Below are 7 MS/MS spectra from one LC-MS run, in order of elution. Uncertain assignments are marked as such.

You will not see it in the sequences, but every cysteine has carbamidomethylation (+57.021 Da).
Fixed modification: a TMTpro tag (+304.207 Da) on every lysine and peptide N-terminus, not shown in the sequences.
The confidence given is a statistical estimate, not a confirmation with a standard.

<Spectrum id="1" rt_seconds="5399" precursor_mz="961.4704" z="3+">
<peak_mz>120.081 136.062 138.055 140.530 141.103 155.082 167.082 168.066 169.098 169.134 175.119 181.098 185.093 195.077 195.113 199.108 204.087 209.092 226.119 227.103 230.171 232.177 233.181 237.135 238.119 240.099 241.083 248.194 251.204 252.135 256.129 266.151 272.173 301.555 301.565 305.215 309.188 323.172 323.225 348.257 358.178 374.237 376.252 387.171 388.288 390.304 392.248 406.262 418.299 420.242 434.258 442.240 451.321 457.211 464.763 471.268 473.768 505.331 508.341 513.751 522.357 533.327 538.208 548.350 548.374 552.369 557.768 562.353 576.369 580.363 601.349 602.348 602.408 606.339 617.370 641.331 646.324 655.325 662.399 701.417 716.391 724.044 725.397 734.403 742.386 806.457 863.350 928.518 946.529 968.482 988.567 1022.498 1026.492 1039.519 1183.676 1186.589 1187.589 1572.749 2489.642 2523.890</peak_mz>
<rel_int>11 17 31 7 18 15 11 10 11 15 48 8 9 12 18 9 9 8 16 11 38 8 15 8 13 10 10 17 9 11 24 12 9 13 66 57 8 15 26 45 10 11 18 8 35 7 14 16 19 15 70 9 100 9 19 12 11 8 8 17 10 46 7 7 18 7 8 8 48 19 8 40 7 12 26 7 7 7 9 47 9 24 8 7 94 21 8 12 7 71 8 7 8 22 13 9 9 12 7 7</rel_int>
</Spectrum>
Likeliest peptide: SRS(+79.97)PVDSPVPASMFAPEPSSPGAAR as its M+1 isotope (confidence 99%)
Modified residues: phosphorylation on S3
From protein: GTP-binding protein 1 (Gtpbp1, O08582)
Labelled peaks: 742.386: y8 | 968.482: y10 | 305.215: intact tag | 175.119: y1 | 617.370: b3-H3PO4 | 256.129: internal-PAS | 1039.519: y11 | 464.763: b6-H3PO4^2 | 513.751: b6^2 | 226.119: internal-PGA | 323.172: y7^2 | 392.248: b1 | 238.119: internal-PAS-H2O | 606.339: b9-H3PO4^2 | 471.268: y5 | 1572.749: y16 | 928.518: b6-H3PO4 | 120.081: imm. F | 358.178: b3^2 | 1187.589: y12 M+1 | 1186.589: y12 | 309.188: b3-H3PO4^2 | 387.171: internal-PASM | 1026.492: b6 | 655.325: b9^2 | 646.324: b9-H2O^2 | 1022.498: y11-NH3 | 548.350: b2

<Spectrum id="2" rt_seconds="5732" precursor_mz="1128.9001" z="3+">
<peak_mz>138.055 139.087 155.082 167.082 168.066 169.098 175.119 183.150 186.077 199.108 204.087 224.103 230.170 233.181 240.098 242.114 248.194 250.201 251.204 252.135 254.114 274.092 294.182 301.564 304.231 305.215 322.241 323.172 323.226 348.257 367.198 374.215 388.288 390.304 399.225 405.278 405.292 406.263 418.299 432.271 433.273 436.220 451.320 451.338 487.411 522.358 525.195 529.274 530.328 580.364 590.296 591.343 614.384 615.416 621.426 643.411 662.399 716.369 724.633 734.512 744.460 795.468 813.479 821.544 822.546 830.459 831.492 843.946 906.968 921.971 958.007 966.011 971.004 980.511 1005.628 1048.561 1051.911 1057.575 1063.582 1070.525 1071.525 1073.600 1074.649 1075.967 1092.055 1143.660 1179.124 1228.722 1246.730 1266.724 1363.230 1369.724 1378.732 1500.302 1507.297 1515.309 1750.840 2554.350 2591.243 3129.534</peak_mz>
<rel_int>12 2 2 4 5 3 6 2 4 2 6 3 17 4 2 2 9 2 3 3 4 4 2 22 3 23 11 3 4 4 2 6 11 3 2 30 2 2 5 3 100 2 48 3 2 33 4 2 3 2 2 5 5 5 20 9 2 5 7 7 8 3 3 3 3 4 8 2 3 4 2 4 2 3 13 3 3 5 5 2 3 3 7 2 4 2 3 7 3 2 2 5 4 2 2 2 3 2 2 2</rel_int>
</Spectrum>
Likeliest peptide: QPLTSPGS(+79.97)VSSSRDSSVPGS(+79.97)PSSIVAK as its M+2 isotope (confidence 15%); QPLTSPGSVSSSRDSS(+79.97)VPGS(+79.97)PSSIVAK as its M+2 isotope (confidence 10%); QPLTSPGSVSSSRDS(+79.97)SVPGS(+79.97)PSSIVAK as its M+2 isotope (confidence 10%); QPLTSPGSVS(+79.97)SSRDSSVPGS(+79.97)PSSIVAK as its M+2 isotope (confidence 5%); other (confidence 60%)
Labelled peaks under the best match: 433.273: b1 | 451.320: y1 | 522.358: y2 | 405.278: a1 | 305.215: intact tag | 621.426: y3 | 1005.628: y7 | 643.411: b3 | 744.460: b4 | 831.492: b5 | 1228.722: y10-H3PO4 | 1074.649: y8-H3PO4 | 734.512: y4 | 615.416: a3 | 224.103: internal-SPG-H2O | 813.479: b5-H2O | 822.546: y5 M+1 | 530.328: b2 | 821.544: y5 | 242.114: internal-SPG | 399.225: internal-PLTS | 155.082: internal-PG

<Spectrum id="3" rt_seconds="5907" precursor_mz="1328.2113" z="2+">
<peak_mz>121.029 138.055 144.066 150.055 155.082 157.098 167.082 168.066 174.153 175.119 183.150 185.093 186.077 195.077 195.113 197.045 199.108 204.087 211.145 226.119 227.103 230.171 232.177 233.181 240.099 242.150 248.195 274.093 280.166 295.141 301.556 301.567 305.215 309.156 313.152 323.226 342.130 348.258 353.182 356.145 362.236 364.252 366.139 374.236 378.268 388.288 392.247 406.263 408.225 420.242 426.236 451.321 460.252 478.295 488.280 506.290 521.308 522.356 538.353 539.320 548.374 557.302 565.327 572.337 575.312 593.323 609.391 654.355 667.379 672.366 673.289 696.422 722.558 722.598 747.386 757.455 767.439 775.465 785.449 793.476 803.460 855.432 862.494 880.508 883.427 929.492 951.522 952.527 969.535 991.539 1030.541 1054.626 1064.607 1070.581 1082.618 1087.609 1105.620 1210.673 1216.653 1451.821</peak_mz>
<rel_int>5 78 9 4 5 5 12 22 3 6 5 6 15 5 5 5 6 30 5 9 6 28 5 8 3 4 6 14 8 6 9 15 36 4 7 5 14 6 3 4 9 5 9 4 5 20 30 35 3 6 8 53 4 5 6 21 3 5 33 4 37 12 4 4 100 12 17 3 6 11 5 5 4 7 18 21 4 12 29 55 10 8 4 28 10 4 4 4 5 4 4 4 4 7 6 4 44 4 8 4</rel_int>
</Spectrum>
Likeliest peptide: SNS(+79.97)PLPSIQLQPQSPSASK as its M+1 isotope (confidence 98%)
Modified residues: phosphorylation on S3
From protein: Protocadherin 1 (Pcdh1, F7BJK1)
Labelled peaks: 575.312: b3-H3PO4 | 793.476: y5 | 451.321: y1 | 1105.620: y8 | 305.215: intact tag | 538.353: y2 | 392.247: b1 | 785.449: b5-H3PO4 | 880.508: y6 | 506.290: b2 | 609.391: y3 | 167.082: internal-PS-H2O | 775.465: y5-H2O | 672.366: b4-H3PO4 | 883.427: b5 | 226.119: internal-QP | 855.432: a5 | 1216.653: y9-NH3 | 426.236: internal-PSIQ | 313.152: internal-PQS | 488.280: b2-H2O | 1082.618: b8-H3PO4 | 295.141: internal-PQS-H2O | 185.093: internal-PS | 667.379: internal-PSIQLQ | 364.252: a1 | 478.295: a2 | 969.535: b7-H3PO4 | 673.289: b3 | 183.150: internal-PL-CO | 696.422: y4 | 211.145: internal-PL | 157.098: internal-PS-CO | 242.150: internal-IQ | 1451.821: b11-H3PO4 | 1210.673: b9-H3PO4 | 539.320: internal-PSIQL | 1087.609: y8-H2O | 862.494: y6-H2O | 991.539: y7-NH3

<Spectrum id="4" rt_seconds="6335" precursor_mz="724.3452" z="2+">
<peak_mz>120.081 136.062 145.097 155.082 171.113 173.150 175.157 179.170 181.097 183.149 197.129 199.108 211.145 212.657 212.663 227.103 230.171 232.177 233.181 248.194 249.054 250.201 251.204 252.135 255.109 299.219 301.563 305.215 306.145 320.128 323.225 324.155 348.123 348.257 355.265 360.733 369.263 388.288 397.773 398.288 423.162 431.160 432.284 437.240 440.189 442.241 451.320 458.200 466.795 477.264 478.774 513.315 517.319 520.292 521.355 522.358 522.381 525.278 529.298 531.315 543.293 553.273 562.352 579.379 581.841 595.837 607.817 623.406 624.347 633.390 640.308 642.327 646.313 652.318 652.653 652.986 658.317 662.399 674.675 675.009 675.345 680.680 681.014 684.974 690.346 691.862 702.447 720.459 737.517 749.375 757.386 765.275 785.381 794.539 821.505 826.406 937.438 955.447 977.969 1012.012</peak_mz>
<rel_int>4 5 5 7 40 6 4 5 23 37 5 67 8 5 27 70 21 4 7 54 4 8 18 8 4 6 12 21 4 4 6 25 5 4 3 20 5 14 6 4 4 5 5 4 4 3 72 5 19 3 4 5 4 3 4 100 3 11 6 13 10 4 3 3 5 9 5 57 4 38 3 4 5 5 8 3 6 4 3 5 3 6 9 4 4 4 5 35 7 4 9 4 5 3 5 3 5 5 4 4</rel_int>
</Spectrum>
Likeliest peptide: unassigned

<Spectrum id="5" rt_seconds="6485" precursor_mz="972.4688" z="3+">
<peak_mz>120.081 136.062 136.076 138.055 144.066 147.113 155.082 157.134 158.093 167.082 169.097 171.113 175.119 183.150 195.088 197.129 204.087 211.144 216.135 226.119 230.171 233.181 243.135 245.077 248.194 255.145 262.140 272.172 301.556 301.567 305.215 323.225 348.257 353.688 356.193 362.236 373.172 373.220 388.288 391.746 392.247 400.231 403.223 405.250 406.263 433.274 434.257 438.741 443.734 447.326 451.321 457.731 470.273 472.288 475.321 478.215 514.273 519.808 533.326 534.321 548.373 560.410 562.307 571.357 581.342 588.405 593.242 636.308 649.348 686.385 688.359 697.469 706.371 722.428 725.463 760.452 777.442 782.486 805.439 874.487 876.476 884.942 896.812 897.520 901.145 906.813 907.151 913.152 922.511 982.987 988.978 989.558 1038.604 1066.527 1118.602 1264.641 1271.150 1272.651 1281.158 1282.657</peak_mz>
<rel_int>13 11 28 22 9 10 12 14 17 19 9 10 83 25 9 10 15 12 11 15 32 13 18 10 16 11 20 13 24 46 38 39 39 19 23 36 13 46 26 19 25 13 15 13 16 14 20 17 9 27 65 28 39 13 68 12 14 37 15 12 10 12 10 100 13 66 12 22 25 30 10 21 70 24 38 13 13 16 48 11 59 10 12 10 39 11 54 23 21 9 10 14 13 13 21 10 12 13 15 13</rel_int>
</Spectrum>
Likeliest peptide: GLLHGWS(+79.97)QSS(+79.97)TEEVPRDVVPTR as its M+1 isotope (confidence 30%); GLLHGWS(+79.97)QS(+79.97)STEEVPRDVVPTR as its M+1 isotope (confidence 25%); GLLHGWS(+79.97)QSST(+79.97)EEVPRDVVPTR as its M+1 isotope (confidence 20%); GLLHGWSQS(+79.97)S(+79.97)TEEVPRDVVPTR as its M+1 isotope (confidence 10%); other (confidence 15%)
From protein: Sorbin and SH3 domain-containing protein 2 (Sorbs2, Q3UTJ2)
Labelled peaks under the best match: 571.357: y5 | 175.119: y1 | 475.321: b2 | 588.405: b3 | 373.220: y3 | 470.273: y8^2 | 725.463: b4 | 305.215: intact tag | 519.808: y9^2 | 362.236: b1 | 686.385: y6 | 447.326: a2 | 392.247: b5^2 M+1 | 356.193: y3-NH3 | 922.511: y8-NH3 | 697.469: a4 | 391.746: b5^2 | 158.093: y1-NH3 | 782.486: b5 | 1038.604: y9 | 472.288: y4 | 560.410: a3

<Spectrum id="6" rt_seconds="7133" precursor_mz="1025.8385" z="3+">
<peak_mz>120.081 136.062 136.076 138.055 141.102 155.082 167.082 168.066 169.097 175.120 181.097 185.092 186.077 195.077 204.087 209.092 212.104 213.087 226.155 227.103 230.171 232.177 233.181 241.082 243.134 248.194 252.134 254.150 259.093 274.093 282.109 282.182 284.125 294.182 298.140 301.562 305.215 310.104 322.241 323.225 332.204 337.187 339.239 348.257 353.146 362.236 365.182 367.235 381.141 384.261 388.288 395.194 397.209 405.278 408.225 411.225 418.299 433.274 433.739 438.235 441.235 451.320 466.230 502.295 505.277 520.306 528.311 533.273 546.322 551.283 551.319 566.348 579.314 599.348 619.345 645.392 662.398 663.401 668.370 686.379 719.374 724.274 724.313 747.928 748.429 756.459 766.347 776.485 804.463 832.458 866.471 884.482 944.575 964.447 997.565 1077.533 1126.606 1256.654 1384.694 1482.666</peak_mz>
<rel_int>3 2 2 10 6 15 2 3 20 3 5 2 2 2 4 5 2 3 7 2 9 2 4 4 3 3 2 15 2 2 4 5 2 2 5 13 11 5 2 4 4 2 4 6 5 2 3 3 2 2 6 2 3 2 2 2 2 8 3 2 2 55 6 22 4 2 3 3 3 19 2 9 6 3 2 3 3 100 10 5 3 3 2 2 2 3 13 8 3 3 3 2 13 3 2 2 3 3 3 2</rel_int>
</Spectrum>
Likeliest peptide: QS(+79.97)PSPTLEEEPGVLS(+79.97)DPALPDK as its M+1 isotope (confidence 60%); QSPS(+79.97)PTLEEEPGVLS(+79.97)DPALPDK as its M+1 isotope (confidence 35%)
From protein: 3',5'-cyclic-AMP phosphodiesterase 4A (Pde4a, O89084)
Labelled peaks under the best match: 663.401: y3 | 451.320: y1 | 502.295: b2-H3PO4 | 169.097: internal-PA | 254.150: internal-PGV | 155.082: internal-PG | 766.347: b4-H2O | 944.575: y6 | 305.215: intact tag | 566.348: y2 | 433.274: b1 | 776.485: y4 | 141.102: internal-PA-CO | 282.182: internal-PAL | 209.092: internal-EP-H2O | 686.379: b4-H3PO4 | 332.204: y3^2 | 241.082: internal-EE-H2O | 1384.694: b10-H3PO4 | 367.235: internal-PGVL | 397.209: internal-DPAL | 243.134: internal-LE | 1126.606: b8-H3PO4 | 645.392: y3-H2O | 964.447: b6-H2O | 599.348: b3-H3PO4 | 213.087: internal-DP | 227.103: internal-EP | 1482.666: b10 | 167.082: internal-PS-H2O | 997.565: b7-H3PO4 | 884.482: b6-H3PO4 | 185.092: internal-PS | 284.125: internal-EPG | 441.235: internal-PTLE | 748.429: y12-H3PO4^2 M+1 | 1077.533: b7-H2O | 405.278: a1 | 259.093: internal-EE | 747.928: y12-H3PO4^2

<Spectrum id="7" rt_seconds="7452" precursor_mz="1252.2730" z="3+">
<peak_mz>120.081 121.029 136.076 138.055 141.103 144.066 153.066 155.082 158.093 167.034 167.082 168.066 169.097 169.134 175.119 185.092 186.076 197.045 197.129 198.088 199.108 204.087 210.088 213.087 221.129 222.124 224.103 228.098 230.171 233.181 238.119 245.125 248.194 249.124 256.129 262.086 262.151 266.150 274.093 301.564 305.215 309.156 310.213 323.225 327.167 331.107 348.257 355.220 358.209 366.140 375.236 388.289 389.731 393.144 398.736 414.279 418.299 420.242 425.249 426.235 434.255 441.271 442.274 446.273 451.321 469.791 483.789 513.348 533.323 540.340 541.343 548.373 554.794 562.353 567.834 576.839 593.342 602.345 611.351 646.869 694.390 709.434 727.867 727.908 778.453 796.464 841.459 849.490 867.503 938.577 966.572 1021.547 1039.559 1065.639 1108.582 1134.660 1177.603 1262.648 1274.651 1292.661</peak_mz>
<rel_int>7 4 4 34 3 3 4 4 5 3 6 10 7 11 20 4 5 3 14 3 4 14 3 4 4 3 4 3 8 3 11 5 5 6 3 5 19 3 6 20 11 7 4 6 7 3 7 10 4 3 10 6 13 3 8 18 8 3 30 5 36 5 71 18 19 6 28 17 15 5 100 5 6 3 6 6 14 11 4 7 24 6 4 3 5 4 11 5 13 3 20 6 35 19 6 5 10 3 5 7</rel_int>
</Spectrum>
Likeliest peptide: HVPASAVVS(+79.97)SAM(+15.99)NSAPVLGTSPSS(+79.97)PTFTFALSR as its M+1 isotope (confidence 55%); HVPASAVVSS(+79.97)AM(+15.99)NSAPVLGTSPSS(+79.97)PTFTFALSR as its M+1 isotope (confidence 35%)
From protein: Rho GTPase-activating protein 23 (Arhgap23, Q69ZH9)
Labelled peaks under the best match: 541.343: b2 | 442.274: b1 | 434.255: b6^2 | 1039.559: y9 | 425.249: b6-H2O^2 | 483.789: b7^2 | 694.390: y6 | 966.572: b7 | 175.119: y1 | 262.151: y2 | 1065.639: b8 | 446.273: y4 | 414.279: a1 | 513.348: a2 | 533.323: b8^2 | 197.129: internal-VP | 593.342: y5 | 867.503: b6 | 389.731: b5-H2O^2 | 169.134: internal-VP-CO | 305.215: intact tag | 238.119: internal-PAS-H2O | 841.459: y7 | 375.236: y3 | 355.220: b4^2 | 398.736: b5^2 | 646.869: b11-H3PO4^2 | 327.167: internal-PASA | 1292.661: y12-H3PO4 | 169.097: internal-PA | 120.081: imm. F | 249.124: internal-TF | 567.834: b9-H3PO4^2 | 709.434: b4 | 167.082: internal-SP-H2O | 1021.547: y9-H2O | 1108.582: y10-H3PO4 | 554.794: y10-H3PO4^2 | 849.490: b6-H2O | 245.125: y2-NH3 | 426.235: internal-PASAV | 158.093: y1-NH3 | 262.086: internal-M(+15.99)N | 1134.660: b9-H3PO4 | 778.453: b5-H2O | 796.464: b5 | 221.129: internal-TF-CO | 611.351: b10-H3PO4^2 | 185.092: internal-SP | 358.209: y3-NH3 | 310.213: internal-PVL | 199.108: internal-PT | 938.577: a7 | 141.103: internal-PA-CO | 256.129: internal-PAS | 366.140: internal-VVS(+79.97)

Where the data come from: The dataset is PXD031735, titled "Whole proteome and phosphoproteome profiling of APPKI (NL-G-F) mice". The origin of the sample is Mus musculus. Experimental condition: material: brain. The protease here was trypsin. Instrument: Q Exactive HF; fragmentation: HCD.